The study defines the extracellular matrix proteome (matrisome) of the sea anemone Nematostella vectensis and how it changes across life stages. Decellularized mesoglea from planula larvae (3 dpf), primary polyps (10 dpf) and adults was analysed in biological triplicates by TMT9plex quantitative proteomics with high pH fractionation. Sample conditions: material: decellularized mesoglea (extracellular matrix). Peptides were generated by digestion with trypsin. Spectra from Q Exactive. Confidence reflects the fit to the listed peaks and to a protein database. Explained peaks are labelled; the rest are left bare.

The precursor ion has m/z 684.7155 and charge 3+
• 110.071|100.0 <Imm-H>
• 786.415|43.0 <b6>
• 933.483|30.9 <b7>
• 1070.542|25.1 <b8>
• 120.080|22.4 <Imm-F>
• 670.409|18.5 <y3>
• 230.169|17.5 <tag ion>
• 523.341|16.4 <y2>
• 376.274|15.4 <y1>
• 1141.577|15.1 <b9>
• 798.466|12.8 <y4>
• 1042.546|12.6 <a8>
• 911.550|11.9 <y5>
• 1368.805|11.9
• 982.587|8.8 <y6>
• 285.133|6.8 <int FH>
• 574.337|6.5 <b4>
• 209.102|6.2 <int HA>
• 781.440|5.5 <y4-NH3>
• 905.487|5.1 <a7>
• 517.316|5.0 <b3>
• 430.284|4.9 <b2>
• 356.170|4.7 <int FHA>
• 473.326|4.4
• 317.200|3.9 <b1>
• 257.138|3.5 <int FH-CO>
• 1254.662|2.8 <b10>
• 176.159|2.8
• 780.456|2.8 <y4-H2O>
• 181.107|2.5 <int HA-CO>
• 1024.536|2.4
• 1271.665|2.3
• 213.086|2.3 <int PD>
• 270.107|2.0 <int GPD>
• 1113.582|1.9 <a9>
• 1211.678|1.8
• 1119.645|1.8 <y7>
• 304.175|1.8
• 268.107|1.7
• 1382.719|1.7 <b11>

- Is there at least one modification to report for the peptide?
  Yes. The peptide carries the following: a TMT 6/10/11-plex tag on the N-terminus and a TMT 6/10/11-plex tag on K14.

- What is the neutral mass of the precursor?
  Taking the proton mass 1.00728 off the m/z and then multiplying by 3 gives 2051.125 Da.

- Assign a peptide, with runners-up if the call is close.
  [TMT6plex]-SLSGPDFHALQFFK[TMT6plex] 0.99

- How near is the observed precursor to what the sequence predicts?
  The calculated m/z equals 684.7155; accordingly, the error equals 0.0 ppm.